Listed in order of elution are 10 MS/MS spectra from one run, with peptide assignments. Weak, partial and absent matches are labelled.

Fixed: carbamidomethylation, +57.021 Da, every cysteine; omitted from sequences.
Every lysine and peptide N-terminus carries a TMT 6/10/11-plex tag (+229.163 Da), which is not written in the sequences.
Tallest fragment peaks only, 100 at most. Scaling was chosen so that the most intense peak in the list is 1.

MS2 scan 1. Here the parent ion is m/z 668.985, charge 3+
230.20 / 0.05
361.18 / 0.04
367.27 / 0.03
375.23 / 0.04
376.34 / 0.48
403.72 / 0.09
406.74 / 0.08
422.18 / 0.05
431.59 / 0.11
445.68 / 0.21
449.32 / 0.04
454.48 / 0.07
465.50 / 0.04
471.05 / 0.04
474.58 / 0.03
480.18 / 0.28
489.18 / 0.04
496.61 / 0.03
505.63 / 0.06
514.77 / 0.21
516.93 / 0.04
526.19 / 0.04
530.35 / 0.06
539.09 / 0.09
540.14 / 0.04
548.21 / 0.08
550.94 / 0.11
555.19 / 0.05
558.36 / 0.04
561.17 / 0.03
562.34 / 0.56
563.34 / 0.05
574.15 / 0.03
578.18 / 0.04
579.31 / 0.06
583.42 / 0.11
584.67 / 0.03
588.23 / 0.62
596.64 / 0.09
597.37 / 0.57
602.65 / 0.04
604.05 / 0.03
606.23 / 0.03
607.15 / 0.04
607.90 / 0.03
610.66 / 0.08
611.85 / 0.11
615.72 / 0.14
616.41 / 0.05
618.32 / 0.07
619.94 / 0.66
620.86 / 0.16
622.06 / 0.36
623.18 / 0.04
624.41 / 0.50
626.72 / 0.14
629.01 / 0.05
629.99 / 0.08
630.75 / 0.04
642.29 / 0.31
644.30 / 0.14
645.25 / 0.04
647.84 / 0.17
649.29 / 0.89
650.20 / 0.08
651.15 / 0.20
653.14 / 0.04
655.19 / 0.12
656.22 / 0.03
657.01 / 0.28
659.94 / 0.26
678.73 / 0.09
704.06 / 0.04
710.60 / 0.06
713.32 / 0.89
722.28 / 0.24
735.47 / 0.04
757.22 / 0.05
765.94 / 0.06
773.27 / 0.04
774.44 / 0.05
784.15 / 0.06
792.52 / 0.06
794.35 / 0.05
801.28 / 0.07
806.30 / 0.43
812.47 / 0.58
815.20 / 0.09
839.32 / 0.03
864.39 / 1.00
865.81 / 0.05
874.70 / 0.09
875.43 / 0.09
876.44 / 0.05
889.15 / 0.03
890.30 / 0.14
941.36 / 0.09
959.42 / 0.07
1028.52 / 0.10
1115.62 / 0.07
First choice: HSTS(+79.97)PASSEYSWK (55%); HS(+79.97)TSPASSEYSWK (30%); HST(+79.97)SPASSEYSWK (10%)
Positional isomers that this scan does not fully resolve.
Annotation for the first candidate:
  649.29 y3
  713.32 b11-H2O 2+
  588.23 b9-H2O 2+
  812.47 y4
  597.37 b9 2+
  562.34 y2
  624.41 b4-H3PO4
  376.34 y1
  806.30 b12-H2O 2+
  642.29 y9 2+
  480.18 b7-H2O 2+
  722.28 b4 or b11 2+
  445.68 b6 2+
  514.77 y6 2+
  890.30 b6
  1028.52 y6
  815.20 b12 2+
  941.36 y5
  678.73 b10 2+
  650.20 y3 iso1
  548.21 b9-H3PO4 2+
  406.74 y4 2+
  629.99 b10-H3PO4 2+
  1115.62 y7
  801.28 b5-H2O
  563.34 y2 iso1
  555.19 b3
  361.18 b5-H3PO4 2+
  558.36 y7 2+
  367.27 b1

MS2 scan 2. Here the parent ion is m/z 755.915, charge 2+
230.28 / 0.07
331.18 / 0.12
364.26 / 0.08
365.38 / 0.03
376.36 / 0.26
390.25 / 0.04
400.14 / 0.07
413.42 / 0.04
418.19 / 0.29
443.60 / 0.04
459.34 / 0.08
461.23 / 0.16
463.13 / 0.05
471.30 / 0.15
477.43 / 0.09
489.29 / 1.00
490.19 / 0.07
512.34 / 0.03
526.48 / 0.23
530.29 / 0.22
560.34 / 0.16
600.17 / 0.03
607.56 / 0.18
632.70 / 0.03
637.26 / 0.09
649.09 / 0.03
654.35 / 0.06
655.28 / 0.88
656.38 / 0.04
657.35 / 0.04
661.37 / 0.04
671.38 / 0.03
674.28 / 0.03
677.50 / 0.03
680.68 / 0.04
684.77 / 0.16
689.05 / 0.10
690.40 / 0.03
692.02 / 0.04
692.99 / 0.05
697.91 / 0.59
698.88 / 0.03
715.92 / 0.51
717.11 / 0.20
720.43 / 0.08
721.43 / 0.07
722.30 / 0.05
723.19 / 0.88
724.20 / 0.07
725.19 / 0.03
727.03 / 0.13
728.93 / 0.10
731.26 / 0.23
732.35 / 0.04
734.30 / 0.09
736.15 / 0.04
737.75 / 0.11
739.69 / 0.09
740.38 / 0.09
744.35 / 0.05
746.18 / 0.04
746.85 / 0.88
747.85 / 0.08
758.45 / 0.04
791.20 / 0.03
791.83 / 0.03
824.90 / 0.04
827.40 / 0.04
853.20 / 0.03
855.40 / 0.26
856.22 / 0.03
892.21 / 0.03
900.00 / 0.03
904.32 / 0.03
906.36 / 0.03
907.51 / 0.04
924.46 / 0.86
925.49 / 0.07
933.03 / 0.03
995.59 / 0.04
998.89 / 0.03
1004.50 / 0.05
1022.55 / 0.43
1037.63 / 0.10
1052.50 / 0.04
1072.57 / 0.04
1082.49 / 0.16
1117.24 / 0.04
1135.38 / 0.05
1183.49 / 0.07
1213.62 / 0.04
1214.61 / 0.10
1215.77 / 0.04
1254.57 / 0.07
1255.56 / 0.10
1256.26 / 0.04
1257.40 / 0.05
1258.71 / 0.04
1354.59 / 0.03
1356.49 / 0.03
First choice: TSAPS(+79.97)PTALK (98%)
Annotation:
  489.29 b3 or y2
  655.28 b5-H3PO4
  746.85 precursor-H2O 2+
  924.46 b8-H3PO4 or y7-H3PO4
  1022.55 y7
  418.19 b2
  376.36 y1
  560.34 y3
  1082.49 y9-H3PO4
  461.23 a3
  471.30 b3-H2O or y2-H2O
  331.18 b1
  1037.63 b9-H3PO4
  740.38 y5-H2O
  400.14 b2-H2O
  661.37 y4
  656.38 b5-H3PO4 iso1
  758.45 y5
  907.51 y6-H2O
  390.25 a2
  995.59 y8-H3PO4

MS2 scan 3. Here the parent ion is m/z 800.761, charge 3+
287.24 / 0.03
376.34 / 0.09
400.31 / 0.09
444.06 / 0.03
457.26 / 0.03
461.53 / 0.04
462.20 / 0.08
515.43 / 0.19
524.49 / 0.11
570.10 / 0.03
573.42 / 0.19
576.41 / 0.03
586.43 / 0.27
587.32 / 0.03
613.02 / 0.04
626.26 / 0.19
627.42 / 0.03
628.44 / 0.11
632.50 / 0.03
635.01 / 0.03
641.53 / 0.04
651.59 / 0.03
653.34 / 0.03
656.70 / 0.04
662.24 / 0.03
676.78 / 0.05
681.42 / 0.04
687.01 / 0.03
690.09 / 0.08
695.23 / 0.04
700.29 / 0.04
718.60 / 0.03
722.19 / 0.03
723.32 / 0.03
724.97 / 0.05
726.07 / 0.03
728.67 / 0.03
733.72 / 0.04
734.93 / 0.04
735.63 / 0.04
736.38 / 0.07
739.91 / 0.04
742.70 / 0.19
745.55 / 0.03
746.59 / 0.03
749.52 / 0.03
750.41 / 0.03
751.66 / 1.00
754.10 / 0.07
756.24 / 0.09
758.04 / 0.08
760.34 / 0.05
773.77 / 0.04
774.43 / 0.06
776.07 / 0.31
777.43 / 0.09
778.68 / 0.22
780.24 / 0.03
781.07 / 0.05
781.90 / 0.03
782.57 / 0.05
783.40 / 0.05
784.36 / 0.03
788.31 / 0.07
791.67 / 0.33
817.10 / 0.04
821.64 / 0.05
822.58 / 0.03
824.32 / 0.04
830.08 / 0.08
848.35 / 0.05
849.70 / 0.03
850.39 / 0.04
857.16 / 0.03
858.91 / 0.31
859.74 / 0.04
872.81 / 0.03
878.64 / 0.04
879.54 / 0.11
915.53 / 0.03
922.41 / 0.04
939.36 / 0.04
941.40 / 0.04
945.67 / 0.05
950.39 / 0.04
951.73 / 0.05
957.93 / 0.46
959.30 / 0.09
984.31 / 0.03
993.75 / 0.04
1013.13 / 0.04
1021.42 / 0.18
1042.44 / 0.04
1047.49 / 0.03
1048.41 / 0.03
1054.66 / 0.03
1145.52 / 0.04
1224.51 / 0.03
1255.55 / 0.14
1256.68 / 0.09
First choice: SPPDQPAVPHPPPST(+79.97)PIK (90%); SPPDQPAVPHPPPS(+79.97)TPIK (10%)
Positional isomers that this scan does not fully resolve.
Annotation for the first candidate:
  858.91 b15-H3PO4 2+
  586.43 y3
  626.26 b4
  573.42 y8 2+
  1021.42 b8
  1255.55 b10
  628.44 b10 2+
  376.34 y1
  1256.68 b10 iso1
  756.24 y5-H3PO4
  1145.52 y8
  922.41 b7
  1047.49 y8-H3PO4
  587.32 y3 iso1
  627.42 b4 iso1

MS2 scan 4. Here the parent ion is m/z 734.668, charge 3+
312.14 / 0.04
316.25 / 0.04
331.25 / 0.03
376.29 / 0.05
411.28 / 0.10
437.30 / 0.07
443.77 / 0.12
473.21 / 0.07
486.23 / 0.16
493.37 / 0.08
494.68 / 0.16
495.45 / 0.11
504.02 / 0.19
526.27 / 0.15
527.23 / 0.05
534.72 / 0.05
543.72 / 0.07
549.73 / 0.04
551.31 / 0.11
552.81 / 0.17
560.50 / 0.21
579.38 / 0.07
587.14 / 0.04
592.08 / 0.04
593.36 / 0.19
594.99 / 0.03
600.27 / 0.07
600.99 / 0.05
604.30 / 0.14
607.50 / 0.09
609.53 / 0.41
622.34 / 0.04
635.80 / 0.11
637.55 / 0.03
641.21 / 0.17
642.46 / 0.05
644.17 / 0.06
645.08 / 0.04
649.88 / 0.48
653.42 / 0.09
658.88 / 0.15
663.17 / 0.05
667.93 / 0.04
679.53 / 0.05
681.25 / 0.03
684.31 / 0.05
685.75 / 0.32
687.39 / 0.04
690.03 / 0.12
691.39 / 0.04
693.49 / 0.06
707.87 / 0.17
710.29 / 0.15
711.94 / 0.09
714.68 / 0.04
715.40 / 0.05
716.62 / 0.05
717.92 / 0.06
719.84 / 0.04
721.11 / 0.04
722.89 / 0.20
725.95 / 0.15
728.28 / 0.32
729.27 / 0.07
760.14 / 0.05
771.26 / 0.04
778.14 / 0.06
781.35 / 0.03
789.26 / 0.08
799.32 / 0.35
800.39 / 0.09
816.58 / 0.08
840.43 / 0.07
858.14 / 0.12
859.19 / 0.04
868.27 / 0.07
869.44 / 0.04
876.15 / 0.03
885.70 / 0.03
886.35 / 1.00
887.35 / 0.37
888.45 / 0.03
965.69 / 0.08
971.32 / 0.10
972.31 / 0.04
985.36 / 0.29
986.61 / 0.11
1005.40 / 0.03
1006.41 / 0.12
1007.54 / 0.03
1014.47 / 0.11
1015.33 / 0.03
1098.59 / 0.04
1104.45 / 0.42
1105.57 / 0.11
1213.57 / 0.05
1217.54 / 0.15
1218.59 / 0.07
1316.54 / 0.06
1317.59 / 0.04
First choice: S(+79.97)SSMSSIDLVSASDDVHR (35%); SS(+79.97)SMSSIDLVSASDDVHR (30%); SSS(+79.97)MSSIDLVSASDDVHR (25%); SSSMS(+79.97)SIDLVSASDDVHR (5%)
Positional isomers that this scan does not fully resolve.
Annotation for the first candidate:
  886.35 y8
  649.88 b10-H2O 2+
  1104.45 b8
  609.53 b9 2+
  887.35 y8 iso1
  799.32 y7
  728.28 y6
  985.36 y9
  560.50 b9-H3PO4 2+
  552.81 b8 2+
  641.21 y5
  710.29 y6-H2O
  658.88 b10 2+
  526.27 y4
  1217.54 b9
  604.30 b4-H3PO4
  1006.41 b8-H3PO4
  443.77 y8 2+
  1014.47 b17 2+
  1105.57 b8 iso1
  971.32 b7-H2O
  411.28 y3
  607.50 y11 2+
  653.42 b11-H3PO4 2+
  800.39 y7 iso1
  493.37 y9 2+
  965.69 b17-H3PO4 2+
  789.26 b5
  473.21 b3-H3PO4
  729.27 y6 iso1
  1316.54 b10
  527.23 y4 iso1
  1213.57 y11
  1317.59 b10 iso1
  549.73 y10 2+
  312.14 y2
  771.26 b5-H2O
  1098.59 y10
  972.31 b7-H2O iso1
  1007.54 b8-H3PO4 iso1

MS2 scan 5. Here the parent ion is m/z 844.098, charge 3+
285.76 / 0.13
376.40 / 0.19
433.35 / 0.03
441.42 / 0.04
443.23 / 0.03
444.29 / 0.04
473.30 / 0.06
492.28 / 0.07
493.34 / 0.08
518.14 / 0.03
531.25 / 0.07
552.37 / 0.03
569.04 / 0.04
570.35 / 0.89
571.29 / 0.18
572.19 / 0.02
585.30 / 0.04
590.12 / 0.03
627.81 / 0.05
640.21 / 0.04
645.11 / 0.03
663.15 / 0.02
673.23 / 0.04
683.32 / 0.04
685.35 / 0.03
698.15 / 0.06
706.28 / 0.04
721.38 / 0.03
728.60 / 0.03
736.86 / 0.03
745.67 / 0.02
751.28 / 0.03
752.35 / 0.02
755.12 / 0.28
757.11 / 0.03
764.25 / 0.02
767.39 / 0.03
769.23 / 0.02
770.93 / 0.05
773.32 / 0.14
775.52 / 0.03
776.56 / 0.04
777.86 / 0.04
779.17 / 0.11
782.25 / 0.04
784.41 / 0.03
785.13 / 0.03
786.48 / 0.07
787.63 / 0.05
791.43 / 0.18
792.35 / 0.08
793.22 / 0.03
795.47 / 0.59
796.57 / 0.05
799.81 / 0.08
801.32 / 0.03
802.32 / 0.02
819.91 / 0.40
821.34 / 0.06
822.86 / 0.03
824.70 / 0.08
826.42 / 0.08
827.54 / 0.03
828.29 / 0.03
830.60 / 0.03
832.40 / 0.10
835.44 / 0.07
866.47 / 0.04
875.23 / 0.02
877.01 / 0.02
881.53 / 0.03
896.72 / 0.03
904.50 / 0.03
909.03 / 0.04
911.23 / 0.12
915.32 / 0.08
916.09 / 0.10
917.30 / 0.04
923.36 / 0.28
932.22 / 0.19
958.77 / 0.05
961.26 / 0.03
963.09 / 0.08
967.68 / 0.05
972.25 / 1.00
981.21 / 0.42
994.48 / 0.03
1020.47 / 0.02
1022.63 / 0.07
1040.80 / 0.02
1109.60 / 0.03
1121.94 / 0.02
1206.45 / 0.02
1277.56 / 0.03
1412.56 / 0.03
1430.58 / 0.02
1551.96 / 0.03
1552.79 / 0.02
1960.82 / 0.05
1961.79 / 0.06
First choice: TLSPSSGYSSQSGT(+79.97)PTLPPK (75%); TLSPSSGYSS(+79.97)QSGTPTLPPK (10%); TLSPSSGYSSQS(+79.97)GTPTLPPK (10%)
Positional isomers that this scan does not fully resolve.
Annotation for the first candidate:
  972.25 b17-H2O 2+
  570.35 y3
  981.21 b17 2+
  755.12 y12 2+
  376.40 y1
  932.22 b17-H3PO4 2+
  571.29 y3 iso1
  285.76 y3 2+
  531.25 b3
  1022.63 b8
  1961.79 b17 iso1
  473.30 y2
  1960.82 b17
  776.56 b14-H3PO4 2+
  683.32 y4
  444.29 b2
  881.53 y6
  552.37 y3-H2O
  1109.60 b9

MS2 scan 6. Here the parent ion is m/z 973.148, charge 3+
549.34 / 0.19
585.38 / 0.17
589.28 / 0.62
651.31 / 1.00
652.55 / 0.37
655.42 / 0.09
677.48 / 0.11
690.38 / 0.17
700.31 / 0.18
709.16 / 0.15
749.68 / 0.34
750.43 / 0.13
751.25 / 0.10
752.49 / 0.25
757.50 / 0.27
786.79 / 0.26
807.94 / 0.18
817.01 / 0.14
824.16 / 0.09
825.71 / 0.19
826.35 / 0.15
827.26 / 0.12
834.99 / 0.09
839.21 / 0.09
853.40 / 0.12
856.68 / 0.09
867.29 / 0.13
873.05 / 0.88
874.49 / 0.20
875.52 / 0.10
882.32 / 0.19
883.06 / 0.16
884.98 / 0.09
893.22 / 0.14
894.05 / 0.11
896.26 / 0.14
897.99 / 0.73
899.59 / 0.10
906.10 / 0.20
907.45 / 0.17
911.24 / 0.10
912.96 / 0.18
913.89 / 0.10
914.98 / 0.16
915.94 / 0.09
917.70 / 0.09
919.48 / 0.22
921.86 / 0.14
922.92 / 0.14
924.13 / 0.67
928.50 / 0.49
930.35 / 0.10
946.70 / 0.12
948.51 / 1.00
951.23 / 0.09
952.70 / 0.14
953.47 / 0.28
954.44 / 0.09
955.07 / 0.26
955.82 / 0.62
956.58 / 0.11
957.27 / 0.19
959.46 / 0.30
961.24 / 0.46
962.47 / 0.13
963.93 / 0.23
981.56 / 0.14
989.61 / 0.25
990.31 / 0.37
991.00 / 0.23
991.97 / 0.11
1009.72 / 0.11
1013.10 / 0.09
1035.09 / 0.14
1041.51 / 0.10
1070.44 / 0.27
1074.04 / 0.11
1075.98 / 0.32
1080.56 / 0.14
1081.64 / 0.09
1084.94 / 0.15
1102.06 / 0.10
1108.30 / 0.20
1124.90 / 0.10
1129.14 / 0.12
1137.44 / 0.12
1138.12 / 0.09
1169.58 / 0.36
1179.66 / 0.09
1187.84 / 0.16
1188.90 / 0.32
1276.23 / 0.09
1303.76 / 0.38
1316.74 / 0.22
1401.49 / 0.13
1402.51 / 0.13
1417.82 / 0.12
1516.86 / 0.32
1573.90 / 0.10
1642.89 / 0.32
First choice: AGGTSSPSPVVFTVGS(+79.97)PPSGSTPPQGPR (98%)
Annotation:
  651.31 y6
  924.13 y18 2+
  589.28 y12 2+
  1169.58 b11
  1642.89 b16-H3PO4
  1516.86 b14
  953.47 b9-H2O
  1070.44 b10
  752.49 y7 or y16-H3PO4 2+
  991.00 b20-H3PO4 2+
  1316.74 b12
  919.48 b17 2+ or b18-H3PO4 2+
  874.49 b8
  690.38 b6
  896.26 y9
  1080.56 y11
  1401.49 y14
  1417.82 b13
  1573.90 b15
  875.52 b8 iso1
  1081.64 y11 iso1
  839.21 y8
  954.44 b9-H2O iso1

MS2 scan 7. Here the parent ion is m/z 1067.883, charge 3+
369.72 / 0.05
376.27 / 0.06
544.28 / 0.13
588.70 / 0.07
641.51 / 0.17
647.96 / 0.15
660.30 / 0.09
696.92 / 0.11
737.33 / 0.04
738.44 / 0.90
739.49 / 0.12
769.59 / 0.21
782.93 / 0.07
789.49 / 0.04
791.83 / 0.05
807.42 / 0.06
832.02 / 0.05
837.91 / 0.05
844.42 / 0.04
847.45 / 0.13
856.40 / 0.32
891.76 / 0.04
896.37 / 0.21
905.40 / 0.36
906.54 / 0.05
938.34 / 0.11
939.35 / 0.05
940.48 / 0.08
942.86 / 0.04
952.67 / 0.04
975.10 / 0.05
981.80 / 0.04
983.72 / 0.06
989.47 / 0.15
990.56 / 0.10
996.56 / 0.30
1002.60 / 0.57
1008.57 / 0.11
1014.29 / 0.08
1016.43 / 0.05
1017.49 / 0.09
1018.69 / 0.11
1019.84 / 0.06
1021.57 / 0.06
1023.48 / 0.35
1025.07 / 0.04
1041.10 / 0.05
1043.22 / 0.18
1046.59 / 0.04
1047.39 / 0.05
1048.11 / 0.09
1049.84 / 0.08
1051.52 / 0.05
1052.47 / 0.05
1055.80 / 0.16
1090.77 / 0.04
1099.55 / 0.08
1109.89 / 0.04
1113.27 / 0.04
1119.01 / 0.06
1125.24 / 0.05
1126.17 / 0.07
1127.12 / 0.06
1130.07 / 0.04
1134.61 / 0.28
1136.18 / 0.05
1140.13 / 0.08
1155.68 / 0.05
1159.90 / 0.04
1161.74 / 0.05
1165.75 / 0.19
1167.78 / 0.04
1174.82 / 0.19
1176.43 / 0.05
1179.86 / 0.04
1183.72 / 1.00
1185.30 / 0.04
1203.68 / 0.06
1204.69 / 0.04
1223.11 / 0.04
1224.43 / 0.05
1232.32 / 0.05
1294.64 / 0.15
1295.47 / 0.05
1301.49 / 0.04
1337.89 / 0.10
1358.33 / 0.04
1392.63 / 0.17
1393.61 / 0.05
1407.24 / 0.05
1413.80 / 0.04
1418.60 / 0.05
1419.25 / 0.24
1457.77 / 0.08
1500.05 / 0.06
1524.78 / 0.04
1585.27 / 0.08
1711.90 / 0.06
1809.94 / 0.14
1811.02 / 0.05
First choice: LKS(+79.97)PVLSNTTTEPASTMS(+79.97)PPPAK (65%); LKS(+79.97)PVLSNTTTEPAST(+79.97)MSPPPAK (15%); LKS(+79.97)PVLSNTTTEPAS(+79.97)TMSPPPAK (10%); LKSPVLS(+79.97)NTTTEPASTMS(+79.97)PPPAK (5%)
Positional isomers that this scan does not fully resolve.
Annotation for the first candidate:
  1183.72 b18-H3PO4 2+
  738.44 y5
  905.40 y6
  856.40 b12-H3PO4 2+
  769.59 b3-H3PO4
  896.37 b12-H2O 2+
  1165.75 b7-H3PO4
  1392.63 y11
  641.51 y4
  989.47 b14 2+
  1294.64 y11-H3PO4
  647.96 y11-H3PO4 2+
  1809.94 b12
  544.28 y3
  739.49 y5 iso1
  696.92 y11 2+
  1140.13 b17-H2O 2+
  940.48 b14-H3PO4 2+
  807.42 y6-H3PO4
  376.27 y1
  1119.01 y20-H3PO4 2+
  1711.90 b12-H3PO4
  906.54 y6 iso1
  1811.02 b12 iso1
  1232.32 b19-H3PO4 2+
  1393.61 y11 iso1
  369.72 y5 2+
  1413.80 b22 2+
  1524.78 y13-H3PO4
  1046.59 b5-NH3

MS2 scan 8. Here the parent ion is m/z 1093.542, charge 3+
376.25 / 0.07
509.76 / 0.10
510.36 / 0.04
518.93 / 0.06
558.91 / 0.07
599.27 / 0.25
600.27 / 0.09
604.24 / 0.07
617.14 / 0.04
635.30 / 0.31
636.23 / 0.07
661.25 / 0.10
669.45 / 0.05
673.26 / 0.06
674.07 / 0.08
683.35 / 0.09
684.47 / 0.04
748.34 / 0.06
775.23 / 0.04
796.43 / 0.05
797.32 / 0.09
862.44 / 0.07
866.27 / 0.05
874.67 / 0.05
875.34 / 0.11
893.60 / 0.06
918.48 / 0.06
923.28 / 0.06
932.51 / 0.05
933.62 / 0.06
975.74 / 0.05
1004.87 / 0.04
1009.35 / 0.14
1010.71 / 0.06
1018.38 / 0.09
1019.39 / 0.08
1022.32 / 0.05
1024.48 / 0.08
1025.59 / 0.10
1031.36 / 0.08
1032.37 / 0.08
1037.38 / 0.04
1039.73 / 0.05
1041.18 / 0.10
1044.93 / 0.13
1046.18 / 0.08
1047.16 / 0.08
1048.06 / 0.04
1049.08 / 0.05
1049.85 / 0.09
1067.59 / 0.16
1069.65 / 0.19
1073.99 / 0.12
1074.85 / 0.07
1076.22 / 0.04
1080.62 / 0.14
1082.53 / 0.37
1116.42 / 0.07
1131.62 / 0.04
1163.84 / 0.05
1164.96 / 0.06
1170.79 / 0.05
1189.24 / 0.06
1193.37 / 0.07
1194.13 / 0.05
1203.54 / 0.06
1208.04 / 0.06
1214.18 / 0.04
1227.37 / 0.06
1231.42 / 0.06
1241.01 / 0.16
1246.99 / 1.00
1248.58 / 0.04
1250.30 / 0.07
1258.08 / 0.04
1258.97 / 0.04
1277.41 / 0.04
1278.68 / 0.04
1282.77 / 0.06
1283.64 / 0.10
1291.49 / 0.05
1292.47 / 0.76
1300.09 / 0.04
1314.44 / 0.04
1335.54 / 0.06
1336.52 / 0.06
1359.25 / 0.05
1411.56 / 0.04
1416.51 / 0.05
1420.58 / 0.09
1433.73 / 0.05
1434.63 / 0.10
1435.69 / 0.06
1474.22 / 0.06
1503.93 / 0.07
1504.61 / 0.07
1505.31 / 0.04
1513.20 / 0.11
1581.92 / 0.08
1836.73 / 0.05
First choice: LGIAVIHGEAQDAESDLVDGRHS(+79.97)PPMVR (90%)
Annotation:
  1082.53 b19 2+
  599.27 y5
  1080.62 y19 2+
  1044.93 y18 2+
  509.76 y9-H3PO4 2+
  683.35 b5
  1018.38 y9-H3PO4
  600.27 y5 iso1
  1116.42 y9
  1503.93 b27-H3PO4 2+
  1231.42 y10
  918.48 b16 2+
  748.34 y6-H2O
  933.62 b7
  796.43 b6
  874.67 y16-H3PO4 2+
  1433.73 b12
  684.47 b5 iso1

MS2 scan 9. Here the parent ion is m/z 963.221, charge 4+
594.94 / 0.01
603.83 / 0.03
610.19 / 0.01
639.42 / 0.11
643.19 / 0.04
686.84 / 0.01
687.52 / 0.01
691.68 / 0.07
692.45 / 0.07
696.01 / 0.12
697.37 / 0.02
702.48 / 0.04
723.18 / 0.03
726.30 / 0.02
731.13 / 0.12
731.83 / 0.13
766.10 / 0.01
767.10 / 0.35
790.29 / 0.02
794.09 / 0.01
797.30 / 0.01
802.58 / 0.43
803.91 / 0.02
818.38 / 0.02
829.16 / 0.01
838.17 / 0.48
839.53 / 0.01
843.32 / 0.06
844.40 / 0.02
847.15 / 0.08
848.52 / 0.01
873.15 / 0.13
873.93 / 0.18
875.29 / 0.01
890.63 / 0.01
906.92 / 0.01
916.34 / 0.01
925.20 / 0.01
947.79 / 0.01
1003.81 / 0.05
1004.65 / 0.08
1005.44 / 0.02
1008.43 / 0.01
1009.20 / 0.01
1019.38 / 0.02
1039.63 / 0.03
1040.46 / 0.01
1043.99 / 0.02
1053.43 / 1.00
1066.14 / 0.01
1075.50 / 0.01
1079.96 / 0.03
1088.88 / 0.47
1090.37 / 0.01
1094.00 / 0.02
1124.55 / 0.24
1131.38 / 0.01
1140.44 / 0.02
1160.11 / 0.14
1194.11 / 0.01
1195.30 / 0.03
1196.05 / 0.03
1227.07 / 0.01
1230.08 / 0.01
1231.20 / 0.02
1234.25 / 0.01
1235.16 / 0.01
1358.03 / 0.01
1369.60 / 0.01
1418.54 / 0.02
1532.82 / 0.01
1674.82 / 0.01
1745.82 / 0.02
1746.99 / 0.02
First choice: AASGEDSTEEALAAAAAPWEGGPVPGVDRS(+79.97)PFAK (90%)
Annotation:
  1053.43 y17 2+
  838.17 b16 2+
  1088.88 y18 2+
  802.58 b15 2+
  767.10 b14 2+
  1124.55 y19 2+
  873.15 b17 2+
  731.83 b13 2+
  696.01 b12 2+
  639.42 b11 2+
  1004.65 y16 2+
  702.48 y17 3+
  1195.30 y21 2+
  603.83 b10 2+
  1039.63 y18-H3PO4 2+
  1746.99 b17 iso1
  818.38 y13 2+
  1745.82 b17

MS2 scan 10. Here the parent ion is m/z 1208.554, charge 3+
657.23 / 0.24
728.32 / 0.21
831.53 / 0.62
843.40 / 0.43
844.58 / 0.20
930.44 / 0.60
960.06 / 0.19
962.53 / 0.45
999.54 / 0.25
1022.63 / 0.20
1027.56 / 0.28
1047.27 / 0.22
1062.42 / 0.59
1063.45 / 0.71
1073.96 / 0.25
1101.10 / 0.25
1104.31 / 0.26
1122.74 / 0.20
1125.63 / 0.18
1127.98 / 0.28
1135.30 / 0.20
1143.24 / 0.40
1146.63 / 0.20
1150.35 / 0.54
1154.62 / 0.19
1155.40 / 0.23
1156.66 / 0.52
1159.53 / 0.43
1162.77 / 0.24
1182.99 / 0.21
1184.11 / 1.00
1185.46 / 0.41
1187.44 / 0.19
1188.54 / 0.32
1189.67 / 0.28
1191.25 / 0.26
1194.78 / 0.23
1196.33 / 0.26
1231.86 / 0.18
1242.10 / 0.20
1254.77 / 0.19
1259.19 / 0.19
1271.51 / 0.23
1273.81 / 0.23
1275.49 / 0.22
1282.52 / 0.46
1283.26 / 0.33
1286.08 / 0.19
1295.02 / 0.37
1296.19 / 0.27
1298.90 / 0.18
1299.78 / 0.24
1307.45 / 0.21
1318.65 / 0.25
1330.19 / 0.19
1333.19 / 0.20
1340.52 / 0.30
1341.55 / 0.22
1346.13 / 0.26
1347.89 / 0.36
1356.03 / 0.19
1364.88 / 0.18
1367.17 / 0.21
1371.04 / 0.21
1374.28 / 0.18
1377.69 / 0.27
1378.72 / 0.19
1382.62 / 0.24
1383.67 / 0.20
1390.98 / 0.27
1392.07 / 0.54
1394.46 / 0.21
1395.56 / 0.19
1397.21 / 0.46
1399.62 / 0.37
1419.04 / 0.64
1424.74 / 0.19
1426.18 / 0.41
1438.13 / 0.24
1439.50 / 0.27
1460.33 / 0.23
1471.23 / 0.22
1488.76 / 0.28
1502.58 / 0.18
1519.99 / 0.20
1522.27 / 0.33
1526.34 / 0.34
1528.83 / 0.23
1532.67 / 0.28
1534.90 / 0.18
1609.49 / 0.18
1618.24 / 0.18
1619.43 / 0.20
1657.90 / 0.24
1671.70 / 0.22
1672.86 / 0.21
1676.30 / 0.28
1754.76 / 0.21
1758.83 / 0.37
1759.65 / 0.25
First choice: T(+79.97)SSGSDTDIYSFHSATEQEDLLSDIQQAIR (35%); TS(+79.97)SGSDTDIYSFHSATEQEDLLSDIQQAIR (20%); TSS(+79.97)GSDTDIYSFHSATEQEDLLSDIQQAIR (20%); TSSGS(+79.97)DTDIYSFHSATEQEDLLSDIQQAIR (15%)
Positional isomers that this scan does not fully resolve.
Annotation for the first candidate:
  1063.45 b18-H3PO4 2+
  930.44 y8
  1156.66 y10
  1282.52 y22 2+
  843.40 y7
  1185.46 b20-H3PO4 2+
  1758.83 y15
  1399.62 b24-H3PO4 2+
  1347.89 b22 2+
  1340.52 y23 2+
  1127.98 b19-H3PO4 2+
  1676.30 b29-H3PO4 2+
  1027.56 y18 2+
  1390.98 b23 2+ or y24 2+
  1759.65 y15 iso1
  1101.10 y19 2+
  999.54 b17-H3PO4 2+
  1657.90 y14
  1155.40 b9-H2O
  1528.83 y13
  1271.51 y11
  728.32 y6
  1242.10 b21-H3PO4 2+
  844.58 y7 iso1

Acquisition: The sample derives from Homo sapiens. Recorded for this sample: strain: HEK293T; material: cells; extract: phosphopeptide enrichment (Fe-NTA); fraction: 6. Protease: trypsin. Instrument = Orbitrap Fusion Lumos; fragmentation = CID. The fragment scans are low resolution (about ±0.5 m/z).